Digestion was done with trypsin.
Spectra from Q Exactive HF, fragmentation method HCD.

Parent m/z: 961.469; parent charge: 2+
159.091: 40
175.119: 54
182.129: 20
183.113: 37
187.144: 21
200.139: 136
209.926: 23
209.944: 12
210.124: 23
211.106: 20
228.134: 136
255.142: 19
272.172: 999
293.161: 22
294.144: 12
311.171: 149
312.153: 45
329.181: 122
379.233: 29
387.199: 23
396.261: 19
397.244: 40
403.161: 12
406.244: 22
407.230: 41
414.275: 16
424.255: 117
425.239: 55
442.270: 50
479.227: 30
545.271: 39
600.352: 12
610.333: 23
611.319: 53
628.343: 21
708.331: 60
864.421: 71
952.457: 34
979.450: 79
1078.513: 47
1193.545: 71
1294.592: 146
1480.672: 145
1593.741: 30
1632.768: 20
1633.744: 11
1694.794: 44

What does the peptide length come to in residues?
The peptide has 17 residues.

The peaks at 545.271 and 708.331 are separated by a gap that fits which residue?
The step is 163.060; tyrosine (Y) has residue mass 163.063 and matches it.

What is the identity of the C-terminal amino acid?
R, arginine.

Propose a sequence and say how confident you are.
QVTIWTDVDGVYSADPR
ID confidence: almost certain

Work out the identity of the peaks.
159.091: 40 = imm(W)
175.119: 54 = y1
182.129: 20 = none
183.113: 37 = none
187.144: 21 = none
200.139: 136 = a2
209.926: 23 = none
209.944: 12 = none
210.124: 23 = b2-H2O
211.106: 20 = b2-NH3
228.134: 136 = b2
255.142: 19 = y2-NH3
272.172: 999 = y2
293.161: 22 = none
294.144: 12 = none
311.171: 149 = b3-H2O
312.153: 45 = b3-NH3
329.181: 122 = b3
379.233: 29 = none
387.199: 23 = y3
396.261: 19 = none
397.244: 40 = none
403.161: 12 = int. WTD
406.244: 22 = none
407.230: 41 = none
414.275: 16 = none
424.255: 117 = b4-H2O
425.239: 55 = b4-NH3
442.270: 50 = b4
479.227: 30 = none
545.271: 39 = y5
600.352: 12 = a5
610.333: 23 = b5-H2O
611.319: 53 = b5-NH3
628.343: 21 = b5
708.331: 60 = y6
864.421: 71 = y8
952.457: 34 = precursor-H2O²⁺
979.450: 79 = y9
1078.513: 47 = y10
1193.545: 71 = y11
1294.592: 146 = y12
1480.672: 145 = y13
1593.741: 30 = y14
1632.768: 20 = b15-H2O
1633.744: 11 = b15-NH3
1694.794: 44 = y15

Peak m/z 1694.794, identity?
The annotation at m/z 1694.794 is y15, which stands for the last 15 residues (TIWTDVDGVYSADPR), charge 1+.

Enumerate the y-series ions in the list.
y1, y2, y3, y5, y6, y8, y9, y10, y11, y12, y13, y14 and y15.

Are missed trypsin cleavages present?
Zero.